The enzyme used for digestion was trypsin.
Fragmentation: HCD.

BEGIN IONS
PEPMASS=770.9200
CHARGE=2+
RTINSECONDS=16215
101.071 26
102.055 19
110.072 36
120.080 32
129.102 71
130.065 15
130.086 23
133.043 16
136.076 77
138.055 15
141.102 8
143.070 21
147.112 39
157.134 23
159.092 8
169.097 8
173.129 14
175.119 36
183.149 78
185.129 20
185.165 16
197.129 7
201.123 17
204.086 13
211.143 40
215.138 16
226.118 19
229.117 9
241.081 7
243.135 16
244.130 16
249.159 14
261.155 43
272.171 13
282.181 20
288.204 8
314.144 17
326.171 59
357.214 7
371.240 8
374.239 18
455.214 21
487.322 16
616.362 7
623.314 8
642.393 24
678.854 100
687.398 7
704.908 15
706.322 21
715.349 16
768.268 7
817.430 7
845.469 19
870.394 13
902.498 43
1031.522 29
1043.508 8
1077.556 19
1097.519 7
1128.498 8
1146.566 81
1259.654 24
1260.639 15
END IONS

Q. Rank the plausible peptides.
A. LAPLN(+0.98)EGGTAELLNK (confidence 0.90)

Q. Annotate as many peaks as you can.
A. 102.055 is Imm-E, 129.102 is y1-18, 130.086 is y1-17, 147.112 is y1, 157.134 is a2, 185.129 is b2, 244.130 is y2-17, 261.155 is y2, 282.181 is b3, 326.171 is int(PLN(+0.98)), 357.214 is y3-17, 374.239 is y3, 455.214 is int(PLN(+0.98)E), 487.322 is y4, 616.362 is y5, 678.854 is y13^2+, 687.398 is y6, 845.469 is y8, 902.498 is y9, 1031.522 is y10, 1146.566 is y11, 1259.654 is y12

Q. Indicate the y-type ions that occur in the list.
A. y1, y2, y3, y4, y5, y6, y8, y9, y10, y11, y12 and y13.

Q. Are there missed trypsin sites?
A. Missed cleavages: none.

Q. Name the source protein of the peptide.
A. Leucine zipper transcription factor-like protein 1 (LZTFL1, Q9NQ48), residues 138 to 152.